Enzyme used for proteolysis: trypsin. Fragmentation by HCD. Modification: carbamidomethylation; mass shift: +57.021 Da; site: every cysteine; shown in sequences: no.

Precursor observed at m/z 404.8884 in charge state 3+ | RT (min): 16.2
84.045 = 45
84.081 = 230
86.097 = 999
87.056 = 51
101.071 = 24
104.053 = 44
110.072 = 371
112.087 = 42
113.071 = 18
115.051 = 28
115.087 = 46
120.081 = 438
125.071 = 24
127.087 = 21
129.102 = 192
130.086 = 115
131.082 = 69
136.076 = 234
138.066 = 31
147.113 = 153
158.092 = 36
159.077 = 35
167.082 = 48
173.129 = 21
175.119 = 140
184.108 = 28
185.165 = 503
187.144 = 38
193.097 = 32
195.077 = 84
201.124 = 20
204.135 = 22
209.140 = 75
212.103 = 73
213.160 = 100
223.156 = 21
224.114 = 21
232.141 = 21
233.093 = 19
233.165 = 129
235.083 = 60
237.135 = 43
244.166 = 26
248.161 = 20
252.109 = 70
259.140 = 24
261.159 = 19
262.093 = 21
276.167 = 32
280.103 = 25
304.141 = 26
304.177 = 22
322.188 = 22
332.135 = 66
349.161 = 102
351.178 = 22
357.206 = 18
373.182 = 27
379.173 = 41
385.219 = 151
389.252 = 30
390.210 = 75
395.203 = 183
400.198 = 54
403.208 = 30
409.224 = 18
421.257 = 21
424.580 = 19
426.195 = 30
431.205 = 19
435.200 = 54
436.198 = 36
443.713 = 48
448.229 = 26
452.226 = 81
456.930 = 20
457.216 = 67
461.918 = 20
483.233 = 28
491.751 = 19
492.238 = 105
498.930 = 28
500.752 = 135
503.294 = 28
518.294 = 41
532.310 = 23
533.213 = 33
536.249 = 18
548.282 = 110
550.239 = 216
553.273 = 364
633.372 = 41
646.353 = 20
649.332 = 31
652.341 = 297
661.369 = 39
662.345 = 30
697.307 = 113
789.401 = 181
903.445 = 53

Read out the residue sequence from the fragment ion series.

The precursor, m/z 404.8884 with charge state 3+, has neutral mass 1211.643 Da.

From the C-terminus, the y series, with water plus one proton (19.018) as its origin:
y1 175.119: +156.101 = R
y2 276.167: +101.048 = T
y3 390.210: +114.043 = N
y4 553.273: +163.063 = Y
y5 652.341: +99.068 = V
y6 789.401: +137.060 = H
y7 903.445: +114.044 = N
End of the y ladder to MH+: 309.21 = an unresolved gap

So far the sequence reads (309.21 Da)NHVYNTR, with masses in place of the unread parts.

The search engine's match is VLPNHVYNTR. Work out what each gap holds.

VLP weighs 309.205, for the gap of 309.21.
Its calculated mass is 1211.641 Da, and the precursor gives 1211.643.

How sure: 99%
Identified fragments: 86.097 (imm(L/I)), 87.056 (imm(N)), 110.072 (imm(H)), 112.087 (imm(R-NH3)), 136.076 (imm(Y)), 158.092 (y1-NH3), 175.119 (y1), 184.108 (internal-PN-CO), 185.165 (a2), 209.140 (internal-HV-CO), 212.103 (internal-PN), 213.160 (b2), 224.114 (internal-NH-CO), 237.135 (internal-HV), 252.109 (internal-NH), 259.140 (y2-NH3), 276.167 (y2), 349.161 (internal-PNH), 351.178 (internal-NHV), 373.182 (y3-NH3), 390.210 (y3), 395.203 (y6 2+), 400.198 (internal-HVY), 443.713 (y7-NH3 2+), 448.229 (internal-PNHV), 452.226 (y7 2+), 491.751 (y8-H2O 2+), 492.238 (y8-NH3 2+), 500.752 (y8 2+), 536.249 (y4-NH3), 553.273 (y4), 652.341 (y5), 789.401 (y6), 903.445 (y7)